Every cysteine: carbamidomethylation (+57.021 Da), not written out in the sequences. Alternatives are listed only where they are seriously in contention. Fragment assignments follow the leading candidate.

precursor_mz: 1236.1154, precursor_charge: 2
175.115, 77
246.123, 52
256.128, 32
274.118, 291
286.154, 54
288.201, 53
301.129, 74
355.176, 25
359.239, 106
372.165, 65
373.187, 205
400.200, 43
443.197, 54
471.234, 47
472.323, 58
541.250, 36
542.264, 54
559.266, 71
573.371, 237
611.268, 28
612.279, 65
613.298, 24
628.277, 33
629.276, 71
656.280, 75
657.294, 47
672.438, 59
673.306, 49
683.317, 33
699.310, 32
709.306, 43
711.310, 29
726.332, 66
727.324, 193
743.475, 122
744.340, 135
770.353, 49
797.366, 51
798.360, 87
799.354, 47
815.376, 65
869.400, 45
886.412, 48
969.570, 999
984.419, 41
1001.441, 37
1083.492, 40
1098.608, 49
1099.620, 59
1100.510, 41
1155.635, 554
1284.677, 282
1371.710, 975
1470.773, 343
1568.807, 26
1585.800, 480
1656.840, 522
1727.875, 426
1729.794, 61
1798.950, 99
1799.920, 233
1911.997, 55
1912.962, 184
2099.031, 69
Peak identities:
m/z 288.201: y2 +IR
m/z 359.239: y3 +A
m/z 472.323: y4 +L
m/z 573.371: y5 +T
m/z 672.438: y6 +V
m/z 743.475: y7 +A
m/z 969.570: y9 +PE
m/z 1098.608: y10 +E
m/z 1155.635: y11 +G
m/z 1284.677: y12 +E
m/z 1371.710: y13 +S
m/z 1470.773: y14 +V
m/z 1585.800: y15 +D
m/z 1656.840: y16 +A
m/z 1727.875: y17 +A
m/z 1912.962: y19 +NA
m/z 2099.031: y20 +W
m/z 274.118: b2 +SW
m/z 373.187: b3 +V
m/z 559.266: b4 +W
m/z 673.306: b5 +N
m/z 744.340: b6 +A
m/z 815.376: b7 +A
m/z 886.412: b8 +A
m/z 1001.441: b9 +D
m/z 1100.510: b10 +V
m/z 355.176: b3-H2O
m/z 541.250: b4-H2O
m/z 656.280: b5-NH3
m/z 726.332: b6-H2O
m/z 727.324: b6-NH3
m/z 797.366: b7-H2O
m/z 798.360: b7-NH3
m/z 869.400: b8-NH3
m/z 984.419: b9-NH3
m/z 1083.492: b10-NH3
m/z 246.123: a2
m/z 286.154: internal WV
m/z 301.129: internal WN
m/z 372.165: internal WNA
m/z 471.234: internal VWNA
m/z 1099.620: y10 isotope
Ranking: {"SWVWNAAADVSEGEPEAVTLAIR": "99%"}
Modified residues: none
Matched intensity: 86%
Cleavages seen: 19 of 22
Source protein: RanBD1 domain-containing protein (SMACR_01879, A0A8S8ZYP0)
Measured neutral mass: 2470.216 Da
Residues the ladder does not order: S1-W2, P15-E16, I22-R23

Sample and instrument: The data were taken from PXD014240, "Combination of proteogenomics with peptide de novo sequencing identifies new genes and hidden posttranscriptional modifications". The sample comes from Sordaria macrospora. The sample: strain: R19027 (wild type); genotype: wild type; genome: PRJNA391581; material: mycelium; time: 7 days; medium: BMM liquid medium; method: trypsin digestion, pH 8. Enzyme: trypsin.